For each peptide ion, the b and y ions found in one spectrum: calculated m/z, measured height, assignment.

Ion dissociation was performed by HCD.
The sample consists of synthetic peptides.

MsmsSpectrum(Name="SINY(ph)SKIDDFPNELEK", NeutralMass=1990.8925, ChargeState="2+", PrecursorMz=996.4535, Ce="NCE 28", data=[(147.113,18,"y1"),(201.123,17,"b2"),(276.155,30,"y2"),(315.166,19,"b3"),(389.239,32,"y3"),(518.282,11,"y4"),(558.196,57,"b4"),(632.325,8,"y5"),(645.228,13,"b5"),(717.859,4,"y12^2+"),(729.378,100,"y6"),(737.816,3,"b12^2+"),(773.323,22,"b6"),(802.337,14,"b13^2+"),(839.374,20,"y13^2+"),(876.446,100,"y7"),(886.407,46,"b7"),(896.396,63,"y14^2+"),(952.938,4,"y15^2+"),(991.473,36,"y8"),(1001.434,27,"b8"),(1106.500,77,"y9"),(1116.461,68,"b9"),(1219.584,56,"y10"),(1263.529,37,"b10"),(1347.679,24,"y11"),(1434.711,29,"y12"),(1474.625,3,"b12"),(1603.668,4,"b13"),(1677.741,4,"y13"),(1716.752,4,"b14"),(1845.794,5,"b15")])

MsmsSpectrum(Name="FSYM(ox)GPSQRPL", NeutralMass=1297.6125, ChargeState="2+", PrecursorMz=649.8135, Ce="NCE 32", data=[(229.155,10,"y2"),(235.108,8,"b2"),(349.203,4,"y6^2+"),(377.714,1,"y7^2+"),(385.256,9,"y3"),(398.171,7,"b3"),(451.232,10,"y8^2+"),(513.314,5,"y4"),(532.763,8,"y9^2+"),(545.206,4,"b4"),(576.279,1,"y10^2+"),(600.346,5,"y5"),(697.399,34,"y6"),(754.421,100,"y7"),(901.456,21,"y8"),(1064.519,7,"y9"),(1070.472,3,"b9"),(1151.551,5,"y10")])

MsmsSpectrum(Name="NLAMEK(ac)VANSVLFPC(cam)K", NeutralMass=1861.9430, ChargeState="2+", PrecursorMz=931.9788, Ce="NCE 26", data=[(147.113,2,"y1"),(228.134,21,"b2"),(299.171,20,"b3"),(307.143,7,"y2"),(404.196,100,"y3"),(430.212,3,"b4"),(551.265,29,"y4"),(559.254,4,"b5"),(664.349,13,"y5"),(729.360,12,"b6"),(828.428,9,"b7"),(850.449,7,"y7"),(964.492,9,"y8"),(1035.529,25,"y9"),(1100.541,6,"b10"),(1134.598,19,"y10"),(1304.703,9,"y11"),(1433.746,9,"y12"),(1564.786,7,"y13")])

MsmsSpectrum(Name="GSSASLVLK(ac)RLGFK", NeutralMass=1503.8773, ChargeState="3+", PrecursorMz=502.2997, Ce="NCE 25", data=[(145.061,9,"b2"),(147.113,1,"y1"),(452.292,5,"y7^2+"),(501.827,13,"y8^2+"),(558.369,12,"y9^2+"),(601.885,57,"y10^2+"),(637.403,35,"y11^2+"),(680.919,100,"y12^2+"),(790.493,1,"y6"),(903.577,2,"y7")])

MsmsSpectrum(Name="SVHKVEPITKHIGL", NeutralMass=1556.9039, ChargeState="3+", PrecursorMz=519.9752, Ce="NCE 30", data=[(187.108,21,"b2"),(189.123,35,"y2"),(302.207,16,"y3"),(324.167,36,"b3"),(340.690,16,"b6^2+"),(389.216,42,"b7^2+"),(439.266,35,"y4"),(439.777,79,"y8^2+"),(445.758,29,"b8^2+"),(452.262,25,"b4"),(551.330,11,"b5"),(567.361,21,"y5"),(617.880,47,"y11^2+"),(628.859,15,"b11^2+"),(668.409,100,"y6"),(680.373,38,"b6"),(685.401,22,"b12^2+"),(686.409,92,"y12^2+"),(713.912,15,"b13^2+"),(781.493,13,"y7"),(878.546,34,"y8")])

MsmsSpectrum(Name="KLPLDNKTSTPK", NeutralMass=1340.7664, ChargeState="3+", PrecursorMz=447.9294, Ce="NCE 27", data=[(147.113,2,"y1"),(242.186,6,"b2"),(244.166,10,"y2"),(331.198,2,"y6^2+"),(345.213,1,"y3"),(388.219,21,"y7^2+"),(432.245,3,"y4"),(445.733,2,"y8^2+"),(502.275,4,"y9^2+"),(533.293,18,"y5"),(550.801,100,"y10^2+"),(567.350,7,"b5"),(598.338,1,"b11^2+"),(607.343,16,"y11^2+"),(661.388,2,"y6"),(775.431,2,"y7"),(890.458,6,"y8"),(1003.542,2,"y9")])

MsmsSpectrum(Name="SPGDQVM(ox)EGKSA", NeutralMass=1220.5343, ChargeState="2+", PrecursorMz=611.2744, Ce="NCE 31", data=[(177.087,30,"y2"),(185.092,33,"b2"),(242.114,15,"b3"),(305.182,10,"y3"),(357.140,30,"b4"),(362.203,30,"y4"),(485.199,17,"b5"),(491.246,27,"y5"),(523.235,22,"b10^2+"),(566.751,34,"b11^2+"),(567.758,100,"y11^2+"),(584.267,28,"b6"),(638.281,31,"y6"),(731.303,14,"b7"),(737.350,18,"y7"),(860.345,21,"b8"),(865.408,11,"y8"),(917.367,20,"b9"),(980.435,11,"y9"),(1037.457,43,"y10"),(1045.462,14,"b10")])